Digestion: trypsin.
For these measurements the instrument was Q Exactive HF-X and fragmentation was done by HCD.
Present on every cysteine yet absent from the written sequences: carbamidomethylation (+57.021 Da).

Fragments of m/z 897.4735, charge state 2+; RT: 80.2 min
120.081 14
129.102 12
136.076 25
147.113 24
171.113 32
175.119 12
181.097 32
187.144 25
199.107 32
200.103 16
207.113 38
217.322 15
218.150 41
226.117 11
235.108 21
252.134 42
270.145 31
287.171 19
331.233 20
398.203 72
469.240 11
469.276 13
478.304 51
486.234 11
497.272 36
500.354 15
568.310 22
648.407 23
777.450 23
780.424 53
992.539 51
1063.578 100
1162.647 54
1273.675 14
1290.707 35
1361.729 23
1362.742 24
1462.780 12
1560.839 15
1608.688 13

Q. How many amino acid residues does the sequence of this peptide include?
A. It has 17 residues.

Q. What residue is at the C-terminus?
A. Lysine, symbol K.

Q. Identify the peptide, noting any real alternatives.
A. YAPTAQVASQEGIFLAK
Assignment confidence: 0.99
Alternative assignments: none in contention

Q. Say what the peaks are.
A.
120.08: immonium F
129.10: y1-H2O
136.08: immonium Y
147.11: y1
171.11: internal-VA
181.10: internal-PT-H2O
199.11: internal-PT
200.10: internal-AQ
207.11: a2
218.15: y2
235.11: b2
252.13: internal-APT-H2O
270.15: internal-APT
331.23: y3
398.20: internal-PTAQ
478.30: y4
486.23: b5-H2O
497.27: internal-PTAQV
568.31: internal-PTAQVA
648.41: y6
777.45: y7
780.42: y15++
992.54: y9
1063.58: y10
1162.65: y11
1273.68: y12-NH3
1290.71: y12
1462.78: y14

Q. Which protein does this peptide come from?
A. NADH:ubiquinone reductase (non-electrogenic) (A0A0F7SUR1), residues 402 to 418.

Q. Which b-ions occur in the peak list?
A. b2.

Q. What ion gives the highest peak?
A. That peak, m/z 1063.578, is y10: the last 10 residues (ASQEGIFLAK), charge 1+.